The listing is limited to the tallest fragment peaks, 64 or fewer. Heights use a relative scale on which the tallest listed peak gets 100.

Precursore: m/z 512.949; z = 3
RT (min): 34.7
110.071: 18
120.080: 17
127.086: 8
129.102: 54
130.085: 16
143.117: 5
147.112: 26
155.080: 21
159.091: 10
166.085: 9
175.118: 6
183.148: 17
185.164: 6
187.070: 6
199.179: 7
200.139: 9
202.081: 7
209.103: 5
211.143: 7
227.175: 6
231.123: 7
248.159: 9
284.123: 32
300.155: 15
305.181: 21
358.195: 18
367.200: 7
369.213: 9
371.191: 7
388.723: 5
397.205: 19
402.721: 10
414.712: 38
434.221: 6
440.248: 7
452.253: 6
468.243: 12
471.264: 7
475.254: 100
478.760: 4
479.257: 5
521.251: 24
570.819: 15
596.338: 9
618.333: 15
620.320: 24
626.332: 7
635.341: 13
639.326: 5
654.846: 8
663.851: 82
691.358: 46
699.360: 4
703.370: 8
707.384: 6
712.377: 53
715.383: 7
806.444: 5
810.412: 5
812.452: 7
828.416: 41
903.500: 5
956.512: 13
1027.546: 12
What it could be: {"LPGELAKHAVSEGTK": "confident, 99%"}
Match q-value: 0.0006
Order taken from the database: none
What each peak is: imm(H) = 110.071, internal PG-CO = 127.086, y1-H2O = 129.102, y1-NH3 = 130.085, y1 = 147.112, internal PG = 155.080, a2 = 183.148, internal GE = 187.070, internal AK = 200.139, y4-NH3++ = 209.103, b2 = 211.143, y2 = 248.159, internal PGE = 284.123, internal GEL = 300.155, y3 = 305.181, a4 = 369.213, internal GELA = 371.191, b4 = 397.205, y8++ = 414.712, y4 = 434.221, internal PGELA = 468.243, y14+++ = 475.254, y9++ = 478.760, y9++ isotope = 479.257, y5 = 521.251, y11++ = 570.819, internal PGELAK = 596.338, y6 = 620.320, y12-H2O++ = 626.332, y12++ = 635.341, y13-H2O++ = 654.846, y13++ = 663.851, y7 = 691.358, y14-H2O++ = 703.370, y14++ = 712.377, y8-H2O = 810.412, y8 = 828.416, y9 = 956.512, y10 = 1027.546

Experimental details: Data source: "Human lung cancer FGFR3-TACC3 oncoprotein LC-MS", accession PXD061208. The material is from Homo sapiens. RIPA lysis, anti-FLAG M2 bead immunoprecipitation, FASP trypsin digestion; nanoLC (C18, 60 min gradient) on Orbitrap Exploris 480 with FAIMS (-40/-60 V), DDA HCD, label-free. Experimental condition: strain: A549; material: cell lysate immunoprecipitate; extract: anti-FLAG immunoprecipitation. Digestion protease: trypsin. Measured on Orbitrap Exploris 480 (HCD).